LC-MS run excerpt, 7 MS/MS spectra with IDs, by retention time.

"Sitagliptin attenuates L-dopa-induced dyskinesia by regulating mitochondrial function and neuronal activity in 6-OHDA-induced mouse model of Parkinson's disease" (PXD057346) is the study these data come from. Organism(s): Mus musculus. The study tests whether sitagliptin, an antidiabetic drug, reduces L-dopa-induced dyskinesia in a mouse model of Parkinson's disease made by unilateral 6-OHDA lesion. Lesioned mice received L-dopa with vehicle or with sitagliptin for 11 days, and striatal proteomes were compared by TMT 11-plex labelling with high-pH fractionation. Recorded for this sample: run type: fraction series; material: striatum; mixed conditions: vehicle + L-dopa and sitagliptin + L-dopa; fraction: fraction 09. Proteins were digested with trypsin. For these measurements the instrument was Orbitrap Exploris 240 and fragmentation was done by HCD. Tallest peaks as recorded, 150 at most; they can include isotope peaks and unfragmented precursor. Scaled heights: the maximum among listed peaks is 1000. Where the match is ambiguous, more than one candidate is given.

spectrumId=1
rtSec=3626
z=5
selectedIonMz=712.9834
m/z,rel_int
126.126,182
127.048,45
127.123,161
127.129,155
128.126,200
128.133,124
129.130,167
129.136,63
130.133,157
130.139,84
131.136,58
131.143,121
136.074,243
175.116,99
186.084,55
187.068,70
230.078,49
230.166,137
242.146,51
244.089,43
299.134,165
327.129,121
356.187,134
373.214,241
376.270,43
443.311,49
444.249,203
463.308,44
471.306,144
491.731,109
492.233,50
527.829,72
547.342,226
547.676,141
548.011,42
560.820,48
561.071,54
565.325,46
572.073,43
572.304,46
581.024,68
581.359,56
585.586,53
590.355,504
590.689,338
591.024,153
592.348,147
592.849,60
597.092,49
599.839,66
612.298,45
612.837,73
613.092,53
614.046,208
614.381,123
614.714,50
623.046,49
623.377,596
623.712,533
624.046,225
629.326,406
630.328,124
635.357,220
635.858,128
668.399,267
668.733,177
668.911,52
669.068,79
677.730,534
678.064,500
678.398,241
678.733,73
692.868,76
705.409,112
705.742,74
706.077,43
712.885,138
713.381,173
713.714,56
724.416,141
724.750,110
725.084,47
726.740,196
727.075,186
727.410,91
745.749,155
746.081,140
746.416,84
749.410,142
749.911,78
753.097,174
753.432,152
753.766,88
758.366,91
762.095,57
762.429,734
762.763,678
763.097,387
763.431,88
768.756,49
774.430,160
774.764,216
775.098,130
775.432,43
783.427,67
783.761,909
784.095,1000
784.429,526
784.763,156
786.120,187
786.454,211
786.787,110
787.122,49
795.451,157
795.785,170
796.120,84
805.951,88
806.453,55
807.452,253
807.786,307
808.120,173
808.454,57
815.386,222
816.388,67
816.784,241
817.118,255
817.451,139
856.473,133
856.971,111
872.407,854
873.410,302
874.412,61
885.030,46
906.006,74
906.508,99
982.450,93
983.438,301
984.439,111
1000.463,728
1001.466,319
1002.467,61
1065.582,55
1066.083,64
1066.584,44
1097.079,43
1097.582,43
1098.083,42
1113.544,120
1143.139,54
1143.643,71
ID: (tmt)-AGIPK(tmt)EEVK(tmt)EVYM(ox)GNVIQGGEGQAPTR
Reliability: 99%
Explained intensity: 63%
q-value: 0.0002
Observed mass: 3559.881 Da
Fragment assignments: 175.116 -> y1+, 373.214 -> y3+, 444.249 -> y4+, 572.304 -> y5+, 629.326 -> y6+, 758.366 -> y7+, 815.386 -> y8+, 872.407 -> y9+, 1000.463 -> y10+, 1113.544 -> y11+, 471.306 -> b3+, 463.308 -> b5++, 527.829 -> b6++, 592.348 -> b7++, 547.342 -> b9+++, 885.030 -> b10++, 590.355 -> b10+++, 623.377 -> b11+++, 677.730 -> b12+++, 726.740 -> b13+++, 745.749 -> b14+++, 783.761 -> b15+++, 816.784 -> b16+++, 356.187 -> y3-NH3+, 612.298 -> y6-NH3+, 982.450 -> y10-H2O+, 983.438 -> y10-NH3+, 491.731 -> y10-H2O++, 443.311 -> a3+, 186.084 -> internal-QG, 187.068 -> internal-GE, 242.146 -> internal-IQ, 244.089 -> internal-GGE, 136.074 -> immonium Y, 230.166 -> intact tag, 126.126 -> tag reporter, 127.123 -> tag reporter, 127.129 -> tag reporter, 128.126 -> tag reporter, 128.133 -> tag reporter, 129.130 -> tag reporter, 129.136 -> tag reporter, 130.133 -> tag reporter, 130.139 -> tag reporter, 131.136 -> tag reporter, 131.143 -> tag reporter, 492.233 -> y10-H2O++ isotope, 547.676 -> b9+++ isotope, 548.011 -> b9+++ 2nd isotope, 590.689 -> b10+++ isotope, 591.024 -> b10+++ 2nd isotope, 592.849 -> b7++ isotope, 623.712 -> b11+++ isotope, 624.046 -> b11+++ 2nd isotope, 630.328 -> y6+ isotope, 678.064 -> b12+++ isotope, 678.398 -> b12+++ 2nd isotope, 678.733 -> b12+++ 3rd isotope, 727.075 -> b13+++ isotope, 727.410 -> b13+++ 2nd isotope, 746.081 -> b14+++ isotope, 746.416 -> b14+++ 2nd isotope, 784.095 -> b15+++ isotope, 784.429 -> b15+++ 2nd isotope, 784.763 -> b15+++ 3rd isotope, 816.388 -> y8+ isotope, 817.118 -> b16+++ isotope, 817.451 -> b16+++ 2nd isotope, 873.410 -> y9+ isotope, 874.412 -> y9+ 2nd isotope, 984.439 -> y10-NH3+ isotope, 1001.466 -> y10+ isotope, 1002.467 -> y10+ 2nd isotope

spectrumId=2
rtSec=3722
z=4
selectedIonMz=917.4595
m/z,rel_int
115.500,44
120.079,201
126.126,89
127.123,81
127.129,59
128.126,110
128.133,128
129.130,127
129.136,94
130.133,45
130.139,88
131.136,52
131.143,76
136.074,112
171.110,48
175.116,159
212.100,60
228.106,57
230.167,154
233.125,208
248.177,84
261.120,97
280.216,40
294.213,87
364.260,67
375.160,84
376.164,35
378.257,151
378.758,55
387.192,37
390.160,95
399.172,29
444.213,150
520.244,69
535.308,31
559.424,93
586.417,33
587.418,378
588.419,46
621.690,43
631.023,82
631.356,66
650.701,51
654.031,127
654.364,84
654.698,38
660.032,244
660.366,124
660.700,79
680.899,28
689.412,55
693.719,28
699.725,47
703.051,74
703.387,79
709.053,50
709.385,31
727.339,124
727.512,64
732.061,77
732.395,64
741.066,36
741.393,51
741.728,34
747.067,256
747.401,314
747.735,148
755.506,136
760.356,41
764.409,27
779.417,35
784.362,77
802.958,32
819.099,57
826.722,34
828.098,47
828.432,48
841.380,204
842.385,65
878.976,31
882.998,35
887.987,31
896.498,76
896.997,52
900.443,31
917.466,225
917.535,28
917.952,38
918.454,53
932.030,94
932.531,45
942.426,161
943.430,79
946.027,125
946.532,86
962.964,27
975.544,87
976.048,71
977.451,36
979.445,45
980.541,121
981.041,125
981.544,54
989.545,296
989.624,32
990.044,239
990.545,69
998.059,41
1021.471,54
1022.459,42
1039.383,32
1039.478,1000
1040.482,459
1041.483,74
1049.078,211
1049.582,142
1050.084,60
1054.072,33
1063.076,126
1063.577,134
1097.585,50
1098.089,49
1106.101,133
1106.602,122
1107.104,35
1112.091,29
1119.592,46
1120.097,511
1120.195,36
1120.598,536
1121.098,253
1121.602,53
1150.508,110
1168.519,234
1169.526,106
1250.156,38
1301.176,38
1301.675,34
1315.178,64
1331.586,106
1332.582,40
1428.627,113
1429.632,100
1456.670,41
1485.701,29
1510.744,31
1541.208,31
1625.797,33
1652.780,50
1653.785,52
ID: (tmt)-K(tmt)PAPPQGSRPESTVSFNPYEPTGGPWGPDR
Reliability: 99%
Explained intensity: 75%
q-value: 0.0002
Observed mass: 3665.809 Da
Fragment assignments: 175.116 -> y1+, 387.192 -> y3+, 444.213 -> y4+, 727.339 -> y6+, 784.362 -> y7+, 841.380 -> y8+, 942.426 -> y9+, 1039.478 -> y10+, 520.244 -> y10++, 1168.519 -> y11+, 1331.586 -> y12+, 1428.627 -> y13+, 1456.670 -> y27++, 587.418 -> b1+, 294.213 -> b1++, 755.506 -> b3+, 378.257 -> b3++, 689.412 -> b9++, 535.308 -> b11+++, 896.498 -> b13++, 946.027 -> b14++, 631.023 -> b14+++, 989.545 -> b15++, 660.032 -> b15+++, 1063.076 -> b16++, 709.053 -> b16+++, 1120.097 -> b17++, 747.067 -> b17+++, 779.417 -> b18+++, 1250.156 -> b19++, 1021.471 -> y10-H2O+, 1022.459 -> y10-NH3+, 1150.508 -> y11-H2O+, 680.899 -> b9-NH3++, 887.987 -> b13-NH3++, 980.541 -> b15-H2O++, 1054.072 -> b16-H2O++, 1510.744 -> b25-NH3++, 559.424 -> a1+, 727.512 -> a3+, 212.100 -> internal-NP, 233.125 -> internal-PY-CO, 261.120 -> internal-PY, 375.160 -> internal-NPY, 390.160 -> internal-PYE, 120.079 -> immonium F, 136.074 -> immonium Y, 230.167 -> intact tag, 126.126 -> tag reporter, 127.123 -> tag reporter, 127.129 -> tag reporter, 128.126 -> tag reporter, 128.133 -> tag reporter, 129.130 -> tag reporter, 129.136 -> tag reporter, 130.133 -> tag reporter, 130.139 -> tag reporter, 131.136 -> tag reporter, 131.143 -> tag reporter, 376.164 -> internal-NPY isotope, 378.758 -> b3++ isotope, 588.419 -> b1+ isotope, 631.356 -> b14+++ isotope, 660.366 -> b15+++ isotope, 660.700 -> b15+++ 2nd isotope, 709.385 -> b16+++ isotope, 747.401 -> b17+++ isotope, 747.735 -> b17+++ 2nd isotope, 842.385 -> y8+ isotope, 896.997 -> b13++ isotope, 943.430 -> y9+ isotope, 946.532 -> b14++ isotope, 981.041 -> b15-H2O++ isotope, 981.544 -> b15-H2O++ 2nd isotope, 990.044 -> b15++ isotope, 990.545 -> b15++ 2nd isotope, 1040.482 -> y10+ isotope, 1041.483 -> y10+ 2nd isotope, 1063.577 -> b16++ isotope, 1120.598 -> b17++ isotope, 1121.098 -> b17++ 2nd isotope, 1121.602 -> b17++ 3rd isotope, 1169.526 -> y11+ isotope, 1332.582 -> y12+ isotope, 1429.632 -> y13+ isotope

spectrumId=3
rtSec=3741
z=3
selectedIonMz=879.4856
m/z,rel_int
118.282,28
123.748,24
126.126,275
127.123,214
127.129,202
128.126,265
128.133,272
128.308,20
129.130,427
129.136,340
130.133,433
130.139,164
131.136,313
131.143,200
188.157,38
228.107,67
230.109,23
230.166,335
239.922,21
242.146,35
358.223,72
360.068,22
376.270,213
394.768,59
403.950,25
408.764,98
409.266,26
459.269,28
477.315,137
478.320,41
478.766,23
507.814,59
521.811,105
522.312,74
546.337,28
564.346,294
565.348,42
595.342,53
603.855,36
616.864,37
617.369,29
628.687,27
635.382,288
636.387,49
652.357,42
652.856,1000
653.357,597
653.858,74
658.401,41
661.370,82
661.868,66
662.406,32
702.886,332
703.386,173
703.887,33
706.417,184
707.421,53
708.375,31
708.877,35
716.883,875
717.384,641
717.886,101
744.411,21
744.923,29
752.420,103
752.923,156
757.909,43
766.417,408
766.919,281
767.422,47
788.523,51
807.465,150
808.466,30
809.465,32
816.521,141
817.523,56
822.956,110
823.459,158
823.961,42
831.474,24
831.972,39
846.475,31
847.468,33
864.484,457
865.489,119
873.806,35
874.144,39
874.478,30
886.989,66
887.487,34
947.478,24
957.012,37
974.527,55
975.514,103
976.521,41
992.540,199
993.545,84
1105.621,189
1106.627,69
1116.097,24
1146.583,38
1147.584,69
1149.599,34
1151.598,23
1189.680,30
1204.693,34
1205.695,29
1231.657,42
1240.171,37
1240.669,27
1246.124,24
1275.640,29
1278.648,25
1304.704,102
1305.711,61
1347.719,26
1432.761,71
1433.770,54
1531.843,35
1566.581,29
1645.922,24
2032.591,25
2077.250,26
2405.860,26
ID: (tmt)-QTK(tmt)PEFDQVLQGTAASTK(tmt)
Reliability: 99%
Explained intensity: 84%
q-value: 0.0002
Observed mass: 2635.435 Da
Fragment assignments: 376.270 -> y1+, 477.315 -> y2+, 564.346 -> y3+, 635.382 -> y4+, 706.417 -> y5+, 807.465 -> y6+, 864.484 -> y7+, 992.540 -> y8+, 1105.621 -> y9+, 1204.693 -> y10+, 358.223 -> b1+, 459.269 -> b2+, 816.521 -> b3+, 408.764 -> b3++, 521.811 -> b5++, 1189.680 -> b6+, 595.342 -> b6++, 1304.704 -> b7+, 652.856 -> b7++, 1432.761 -> b8+, 716.883 -> b8++, 766.417 -> b9++, 822.956 -> b10++, 886.989 -> b11++, 546.337 -> y3-H2O+, 617.369 -> y4-H2O+, 846.475 -> y7-H2O+, 974.527 -> y8-H2O+, 975.514 -> y8-NH3+, 708.375 -> b8-NH3++, 757.909 -> b9-NH3++, 957.012 -> b13-H2O++, 788.523 -> a3+, 873.806 -> precursor-NH3+++, 230.109 -> internal-GTA, 242.146 -> internal-LQ, 230.166 -> intact tag, 126.126 -> tag reporter, 127.123 -> tag reporter, 127.129 -> tag reporter, 128.126 -> tag reporter, 128.133 -> tag reporter, 129.130 -> tag reporter, 129.136 -> tag reporter, 130.133 -> tag reporter, 130.139 -> tag reporter, 131.136 -> tag reporter, 131.143 -> tag reporter, 409.266 -> b3++ isotope, 478.320 -> y2+ isotope, 522.312 -> b5++ isotope, 565.348 -> y3+ isotope, 636.387 -> y4+ isotope, 653.357 -> b7++ isotope, 653.858 -> b7++ 2nd isotope, 707.421 -> y5+ isotope, 708.877 -> b8-NH3++ isotope, 717.384 -> b8++ isotope, 717.886 -> b8++ 2nd isotope, 766.919 -> b9++ isotope, 767.422 -> b9++ 2nd isotope, 808.466 -> y6+ isotope, 809.465 -> y6+ 2nd isotope, 817.523 -> b3+ isotope, 823.459 -> b10++ isotope, 823.961 -> b10++ 2nd isotope, 865.489 -> y7+ isotope, 874.144 -> precursor-NH3+++ isotope, 874.478 -> precursor-NH3+++ 2nd isotope, 887.487 -> b11++ isotope, 976.521 -> y8-NH3+ isotope, 993.545 -> y8+ isotope, 1106.627 -> y9+ isotope, 1205.695 -> y10+ isotope, 1305.711 -> b7+ isotope, 1433.770 -> b8+ isotope

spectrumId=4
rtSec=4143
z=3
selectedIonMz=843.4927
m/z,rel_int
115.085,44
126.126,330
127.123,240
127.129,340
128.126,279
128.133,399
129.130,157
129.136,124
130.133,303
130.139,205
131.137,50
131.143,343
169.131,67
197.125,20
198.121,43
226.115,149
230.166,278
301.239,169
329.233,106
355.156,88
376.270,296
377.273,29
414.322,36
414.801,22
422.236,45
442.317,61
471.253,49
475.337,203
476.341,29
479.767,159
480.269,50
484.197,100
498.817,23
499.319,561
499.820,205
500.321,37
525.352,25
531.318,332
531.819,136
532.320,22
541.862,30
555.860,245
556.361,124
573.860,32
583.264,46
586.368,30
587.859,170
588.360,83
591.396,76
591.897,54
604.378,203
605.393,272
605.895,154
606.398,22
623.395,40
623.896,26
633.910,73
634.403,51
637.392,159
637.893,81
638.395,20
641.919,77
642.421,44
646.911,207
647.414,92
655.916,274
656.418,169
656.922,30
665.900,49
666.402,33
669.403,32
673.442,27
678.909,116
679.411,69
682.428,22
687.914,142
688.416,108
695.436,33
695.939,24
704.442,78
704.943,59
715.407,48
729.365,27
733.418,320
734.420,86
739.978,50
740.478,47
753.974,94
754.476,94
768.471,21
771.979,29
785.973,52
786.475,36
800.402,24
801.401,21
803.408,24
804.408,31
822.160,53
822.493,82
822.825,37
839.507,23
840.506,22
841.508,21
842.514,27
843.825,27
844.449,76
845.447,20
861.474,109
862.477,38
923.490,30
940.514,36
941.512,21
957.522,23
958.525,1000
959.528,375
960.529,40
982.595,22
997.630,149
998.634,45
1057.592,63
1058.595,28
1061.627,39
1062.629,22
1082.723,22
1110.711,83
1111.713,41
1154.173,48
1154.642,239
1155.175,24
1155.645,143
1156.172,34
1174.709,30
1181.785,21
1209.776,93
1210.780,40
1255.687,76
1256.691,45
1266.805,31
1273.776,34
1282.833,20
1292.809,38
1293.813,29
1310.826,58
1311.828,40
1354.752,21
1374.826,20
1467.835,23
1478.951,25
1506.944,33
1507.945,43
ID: (tmt)-VLM(ox)K(tmt)DIVTPVPQEEVK(tmt)
Reliability: 99%
Explained intensity: 70%
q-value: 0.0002
Observed mass: 2527.456 Da
Fragment assignments: 376.270 -> y1+, 475.337 -> y2+, 604.378 -> y3+, 733.418 -> y4+, 861.474 -> y5+, 958.525 -> y6+, 479.767 -> y6++, 1057.592 -> y7+, 1154.642 -> y8+, 1255.687 -> y9+, 1354.752 -> y10+, 1467.835 -> y11+, 329.233 -> b1+, 442.317 -> b2+, 1061.627 -> b5+, 531.318 -> b5++, 1174.709 -> b6+, 587.859 -> b6++, 1273.776 -> b7+, 637.392 -> b7++, 1374.826 -> b8+, 687.914 -> b8++, 785.973 -> b10++, 586.368 -> y3-H2O+, 715.407 -> y4-H2O+, 422.236 -> y5-H2O++, 940.514 -> y6-H2O+, 471.253 -> y6-NH3++, 525.352 -> b3-CH4SO+, 997.630 -> b5-CH4SO+, 1110.711 -> b6-CH4SO+, 1209.776 -> b7-CH4SO+, 1310.826 -> b8-CH4SO+, 678.909 -> b8-H2O++, 1506.944 -> b10-CH4SO+, 301.239 -> a1+, 414.322 -> a2+, 822.160 -> precursor-CH4SO+++, 169.131 -> internal-PV-CO, 197.125 -> internal-PV, 198.121 -> internal-PQ-CO, 226.115 -> internal-PQ, 355.156 -> internal-PQE, 484.197 -> internal-PQEE, 583.264 -> internal-PQEEV, 230.166 -> intact tag, 126.126 -> tag reporter, 127.123 -> tag reporter, 127.129 -> tag reporter, 128.126 -> tag reporter, 128.133 -> tag reporter, 129.130 -> tag reporter, 129.136 -> tag reporter, 130.133 -> tag reporter, 130.139 -> tag reporter, 131.137 -> tag reporter, 131.143 -> tag reporter, 377.273 -> y1+ isotope, 476.341 -> y2+ isotope, 480.269 -> y6++ isotope, 531.819 -> b5++ isotope, 532.320 -> b5++ 2nd isotope, 588.360 -> b6++ isotope, 637.893 -> b7++ isotope, 638.395 -> b7++ 2nd isotope, 679.411 -> b8-H2O++ isotope, 688.416 -> b8++ isotope, 734.420 -> y4+ isotope, 786.475 -> b10++ isotope, 822.493 -> precursor-CH4SO+++ isotope, 822.825 -> precursor-CH4SO+++ 2nd isotope, 862.477 -> y5+ isotope, 941.512 -> y6-H2O+ isotope, 959.528 -> y6+ isotope, 960.529 -> y6+ 2nd isotope, 998.634 -> b5-CH4SO+ isotope, 1058.595 -> y7+ isotope, 1062.629 -> b5+ isotope, 1111.713 -> b6-CH4SO+ isotope, 1155.645 -> y8+ isotope, 1210.780 -> b7-CH4SO+ isotope, 1256.691 -> y9+ isotope, 1311.828 -> b8-CH4SO+ isotope, 1507.945 -> b10-CH4SO+ isotope

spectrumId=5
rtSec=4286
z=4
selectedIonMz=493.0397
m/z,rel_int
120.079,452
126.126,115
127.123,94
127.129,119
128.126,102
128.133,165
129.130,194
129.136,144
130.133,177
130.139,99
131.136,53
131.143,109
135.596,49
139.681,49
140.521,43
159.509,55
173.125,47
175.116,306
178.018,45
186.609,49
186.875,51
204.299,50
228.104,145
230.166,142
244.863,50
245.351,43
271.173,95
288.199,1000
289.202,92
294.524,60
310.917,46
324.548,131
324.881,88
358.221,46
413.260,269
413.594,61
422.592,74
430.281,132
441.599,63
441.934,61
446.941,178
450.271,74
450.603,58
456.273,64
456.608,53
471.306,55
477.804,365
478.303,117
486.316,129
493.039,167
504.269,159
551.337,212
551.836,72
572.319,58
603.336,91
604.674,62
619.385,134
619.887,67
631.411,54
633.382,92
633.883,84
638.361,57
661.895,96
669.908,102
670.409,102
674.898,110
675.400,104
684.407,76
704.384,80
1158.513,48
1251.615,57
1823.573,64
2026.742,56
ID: (tmt)-K(tmt)LRDFFTVTDLR
Reliability: 99%
Explained intensity: 67%
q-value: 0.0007
Observed mass: 1968.130 Da
Fragment assignments: 175.116 -> y1+, 288.199 -> y2+, 504.269 -> y4+, 603.336 -> y5+, 704.384 -> y6+, 486.316 -> b4++, 324.548 -> b4+++, 633.382 -> b6++, 422.592 -> b6+++, 456.273 -> b7+++, 271.173 -> y2-NH3+, 477.804 -> b4-NH3++, 551.337 -> b5-NH3++, 674.898 -> b7-H2O++, 493.039 -> precursor++++, 120.079 -> immonium F, 230.166 -> intact tag, 126.126 -> tag reporter, 127.123 -> tag reporter, 127.129 -> tag reporter, 128.126 -> tag reporter, 128.133 -> tag reporter, 129.130 -> tag reporter, 129.136 -> tag reporter, 130.133 -> tag reporter, 130.139 -> tag reporter, 131.136 -> tag reporter, 131.143 -> tag reporter, 289.202 -> y2+ isotope, 324.881 -> b4+++ isotope, 456.608 -> b7+++ isotope, 478.303 -> b4-NH3++ isotope, 551.836 -> b5-NH3++ isotope, 633.883 -> b6++ isotope, 675.400 -> b7-H2O++ isotope

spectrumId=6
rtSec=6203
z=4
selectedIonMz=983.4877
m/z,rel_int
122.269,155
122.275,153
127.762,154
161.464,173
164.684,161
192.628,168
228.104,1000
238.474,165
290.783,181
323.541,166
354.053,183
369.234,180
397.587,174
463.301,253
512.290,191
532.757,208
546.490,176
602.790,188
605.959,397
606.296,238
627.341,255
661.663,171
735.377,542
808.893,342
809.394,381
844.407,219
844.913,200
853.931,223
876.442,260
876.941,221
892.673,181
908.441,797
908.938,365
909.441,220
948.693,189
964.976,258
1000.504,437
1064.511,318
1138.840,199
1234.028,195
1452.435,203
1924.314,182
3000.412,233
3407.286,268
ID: (tmt)-K(tmt)YSADVMSEM(ox)AQIAEALLQAGANPNM(ox)QDSK(tmt)
Reliability: 90%
Explained intensity: 43%
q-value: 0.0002
Observed mass: 3929.922 Da
Fragment assignments: 463.301 -> y2+, 1064.511 -> y7+, 532.757 -> y7++, 512.290 -> b5++, 627.341 -> b7++, 735.377 -> b9++, 808.893 -> b10++, 844.407 -> b11++, 908.441 -> b12++, 964.976 -> b13++, 1000.504 -> b14++, 809.394 -> b10++ isotope, 844.913 -> b11++ isotope, 908.938 -> b12++ isotope, 909.441 -> b12++ 2nd isotope

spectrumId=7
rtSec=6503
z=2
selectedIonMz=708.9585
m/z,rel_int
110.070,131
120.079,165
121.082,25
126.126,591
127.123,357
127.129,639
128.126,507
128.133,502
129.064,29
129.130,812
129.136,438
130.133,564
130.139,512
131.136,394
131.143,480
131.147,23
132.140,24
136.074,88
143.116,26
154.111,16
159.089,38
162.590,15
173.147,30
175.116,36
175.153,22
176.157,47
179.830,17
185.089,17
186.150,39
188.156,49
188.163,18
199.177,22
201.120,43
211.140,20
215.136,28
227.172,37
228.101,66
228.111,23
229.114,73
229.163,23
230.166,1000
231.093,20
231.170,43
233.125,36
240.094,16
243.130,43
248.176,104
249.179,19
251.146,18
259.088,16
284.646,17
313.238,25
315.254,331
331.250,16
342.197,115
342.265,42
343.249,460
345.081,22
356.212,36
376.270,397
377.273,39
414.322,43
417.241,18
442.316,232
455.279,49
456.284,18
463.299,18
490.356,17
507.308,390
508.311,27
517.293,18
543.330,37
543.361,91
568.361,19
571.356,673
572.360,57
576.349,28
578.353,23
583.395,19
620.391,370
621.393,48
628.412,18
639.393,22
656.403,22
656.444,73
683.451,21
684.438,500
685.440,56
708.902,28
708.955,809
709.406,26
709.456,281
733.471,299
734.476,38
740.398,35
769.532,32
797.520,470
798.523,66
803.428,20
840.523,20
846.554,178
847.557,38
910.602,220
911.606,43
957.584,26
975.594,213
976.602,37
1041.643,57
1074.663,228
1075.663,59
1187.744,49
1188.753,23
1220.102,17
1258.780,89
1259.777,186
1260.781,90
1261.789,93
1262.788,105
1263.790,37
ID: (tmt)-IVEILLMK(tmt)
Reliability: 99%
Explained intensity: 86%
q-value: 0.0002
Observed mass: 1415.902 Da
Fragment assignments: 376.270 -> y1+, 507.308 -> y2+, 620.391 -> y3+, 733.471 -> y4+, 846.554 -> y5+, 975.594 -> y6+, 1074.663 -> y7+, 343.249 -> b1+, 442.316 -> b2+, 571.356 -> b3+, 684.438 -> b4+, 797.520 -> b5+, 910.602 -> b6+, 1041.643 -> b7+, 957.584 -> y6-H2O+, 315.254 -> a1+, 414.322 -> a2+, 543.361 -> a3+, 656.444 -> a4+, 769.532 -> a5+, 708.955 -> precursor++, 199.177 -> internal-IL-CO, 201.120 -> internal-VE-CO, 215.136 -> internal-EI-CO, 227.172 -> internal-IL, 229.114 -> internal-VE, 243.130 -> internal-EI, 342.197 -> internal-VEI, 356.212 -> internal-EIL, 455.279 -> internal-VEIL, 230.166 -> intact tag, 126.126 -> tag reporter, 127.123 -> tag reporter, 127.129 -> tag reporter, 128.126 -> tag reporter, 128.133 -> tag reporter, 129.130 -> tag reporter, 129.136 -> tag reporter, 130.133 -> tag reporter, 130.139 -> tag reporter, 131.136 -> tag reporter, 131.143 -> tag reporter, 131.147 -> tag reporter, 132.140 -> tag reporter isotope, 231.170 -> intact tag isotope, 377.273 -> y1+ isotope, 456.284 -> internal-VEIL isotope, 508.311 -> y2+ isotope, 572.360 -> b3+ isotope, 621.393 -> y3+ isotope, 685.440 -> b4+ isotope, 709.456 -> precursor++ isotope, 734.476 -> y4+ isotope, 798.523 -> b5+ isotope, 847.557 -> y5+ isotope, 911.606 -> b6+ isotope, 976.602 -> y6+ isotope, 1075.663 -> y7+ isotope